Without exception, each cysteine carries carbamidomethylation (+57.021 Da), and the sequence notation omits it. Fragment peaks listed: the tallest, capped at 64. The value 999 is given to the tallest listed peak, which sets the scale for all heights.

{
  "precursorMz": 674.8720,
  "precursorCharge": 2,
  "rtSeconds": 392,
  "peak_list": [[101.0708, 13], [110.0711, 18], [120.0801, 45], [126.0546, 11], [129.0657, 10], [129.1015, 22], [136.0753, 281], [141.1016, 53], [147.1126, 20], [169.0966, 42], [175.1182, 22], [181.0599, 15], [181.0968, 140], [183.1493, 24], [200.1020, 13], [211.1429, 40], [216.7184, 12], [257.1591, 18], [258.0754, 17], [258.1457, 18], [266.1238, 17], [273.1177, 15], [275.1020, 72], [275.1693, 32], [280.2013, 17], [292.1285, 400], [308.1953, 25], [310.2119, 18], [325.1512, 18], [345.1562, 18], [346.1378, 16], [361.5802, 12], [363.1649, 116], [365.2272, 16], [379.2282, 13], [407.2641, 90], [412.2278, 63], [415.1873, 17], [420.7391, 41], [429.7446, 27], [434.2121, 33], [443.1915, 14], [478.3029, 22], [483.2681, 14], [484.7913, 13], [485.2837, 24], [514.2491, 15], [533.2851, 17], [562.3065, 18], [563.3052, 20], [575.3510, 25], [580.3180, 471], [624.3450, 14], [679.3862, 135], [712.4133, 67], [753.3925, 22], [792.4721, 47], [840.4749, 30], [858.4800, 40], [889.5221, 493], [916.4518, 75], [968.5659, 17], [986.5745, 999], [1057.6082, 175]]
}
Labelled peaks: [(147.11, "y1 +K"), (275.17, "y2 +Q"), (412.23, "y3 +H"), (483.27, "y4 +A"), (580.32, "y5 +P"), (679.39, "y6 +V"), (792.47, "y7 +I"), (889.52, "y8 +P"), (986.57, "y9 +P"), (1057.61, "y10 +A"), (292.13, "b2 +YQ"), (363.16, "b3 +A"), (129.10, "y1-H2O"), (257.16, "y2-H2O"), (258.15, "y2-NH3"), (485.28, "y9-NH3^2"), (275.10, "b2-NH3"), (345.16, "b3-H2O"), (346.14, "b3-NH3"), (443.19, "b4-NH3"), (141.10, "int AP-CO"), (169.10, "int AP"), (183.15, "int PI-CO"), (200.10, "int QA"), (211.14, "int PI"), (266.12, "int HQ"), (308.20, "int PPI"), (310.21, "int PIV"), (407.26, "int PPIV"), (434.21, "int PAHQ"), (478.30, "int PIVPA"), (575.35, "int PPIVPA"), (101.07, "imm Q"), (110.07, "imm H"), (136.08, "imm Y")]
Match: YQAPPIVPAHQK (prob. 99%)
Calculated monoisotopic mass: 1347.7299 Da
Mass error: -0.4 ppm
Intensity explained: 83%
Backbone bonds with an ion: 10 of 11
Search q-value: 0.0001

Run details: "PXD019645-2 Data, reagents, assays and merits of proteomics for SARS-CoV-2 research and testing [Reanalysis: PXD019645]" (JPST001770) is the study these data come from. Enzyme: trypsin. Acquisition instrument: Orbitrap Fusion Lumos.